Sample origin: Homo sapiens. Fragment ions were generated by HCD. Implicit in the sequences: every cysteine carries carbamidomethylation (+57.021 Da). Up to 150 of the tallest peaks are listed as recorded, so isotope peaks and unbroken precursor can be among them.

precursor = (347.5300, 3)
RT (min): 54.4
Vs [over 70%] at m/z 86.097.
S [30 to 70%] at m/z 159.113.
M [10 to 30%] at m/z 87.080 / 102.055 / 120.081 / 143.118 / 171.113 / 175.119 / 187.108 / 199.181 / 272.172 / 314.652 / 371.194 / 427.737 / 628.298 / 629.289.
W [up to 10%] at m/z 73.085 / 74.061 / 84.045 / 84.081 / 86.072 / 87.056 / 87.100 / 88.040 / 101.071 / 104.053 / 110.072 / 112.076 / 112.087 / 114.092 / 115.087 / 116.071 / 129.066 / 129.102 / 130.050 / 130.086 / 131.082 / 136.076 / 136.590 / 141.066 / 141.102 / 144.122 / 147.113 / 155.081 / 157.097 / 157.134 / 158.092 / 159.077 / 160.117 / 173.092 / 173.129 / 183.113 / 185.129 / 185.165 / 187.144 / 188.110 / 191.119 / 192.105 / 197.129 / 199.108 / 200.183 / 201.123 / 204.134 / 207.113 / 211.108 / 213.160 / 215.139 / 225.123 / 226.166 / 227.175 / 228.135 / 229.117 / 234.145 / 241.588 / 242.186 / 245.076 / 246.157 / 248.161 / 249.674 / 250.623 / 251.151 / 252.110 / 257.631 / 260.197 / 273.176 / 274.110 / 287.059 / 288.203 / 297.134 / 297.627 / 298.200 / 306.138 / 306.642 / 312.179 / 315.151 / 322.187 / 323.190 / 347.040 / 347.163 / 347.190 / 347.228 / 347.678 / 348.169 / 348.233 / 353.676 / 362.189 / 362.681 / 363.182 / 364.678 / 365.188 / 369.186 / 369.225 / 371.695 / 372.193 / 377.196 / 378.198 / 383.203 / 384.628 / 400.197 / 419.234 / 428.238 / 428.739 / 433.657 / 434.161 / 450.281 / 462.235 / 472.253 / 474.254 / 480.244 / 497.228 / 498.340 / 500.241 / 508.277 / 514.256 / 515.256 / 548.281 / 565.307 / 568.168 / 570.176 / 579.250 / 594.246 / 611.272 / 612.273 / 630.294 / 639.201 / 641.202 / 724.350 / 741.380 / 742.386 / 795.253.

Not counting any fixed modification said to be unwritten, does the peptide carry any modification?
No reportable modification.

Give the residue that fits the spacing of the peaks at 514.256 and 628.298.
The observed gap, 114.042, agrees with the residue mass of asparagine (N), 114.043.

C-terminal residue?
Arginine [R].

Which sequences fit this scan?
SVILNHMAR
Estimated confidence: 0.99

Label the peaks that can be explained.
imm. L/I 86.097 | imm. N 87.056 | imm. L/I+i 87.100 | imm. M 104.053 | imm. H 110.072 | imm. R-17 112.087 | y(1)-17 158.092 | a(2) 159.113 | a(2)+i 160.117 | y(1) 175.119 | int(VI-28) 185.165 | b(2) 187.108 | b(2)+i 188.110 | int(IL-28) 199.181 | int(IL-28)+i 200.183 | int(VI) 213.160 | int(IL) 227.175 | int(LN) 228.135 | y(2) 246.157 | int(NH) 252.110 | y(4)^2 257.631 | y(5)-17^2 306.138 | y(5)-17^2+i 306.642 | y(5)^2 314.652 | y(5)^2+i 315.151 | y(6)-17^2 362.681 | y(6)-17^2+i 363.182 | y(6)^2 371.194 | y(6)^2+i 371.695 | y(6)^2+2i 372.193 | y(3) 377.196 | y(3)+i 378.198 | y(7)^2 427.737 | y(7)^2+i 428.238 | y(7)^2+2i 428.739 | y(4)-17 497.228 | y(4) 514.256 | y(4)+i 515.256 | y(5)-17 611.272 | y(5)-17+i 612.273 | y(5) 628.298 | y(6)-17 724.350 | y(6) 741.380 | y(6)+i 742.386

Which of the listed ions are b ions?
b2.

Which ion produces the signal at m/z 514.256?
Identity of m/z 514.256: y(4) - the last 4 residues (HMAR), charge 1+.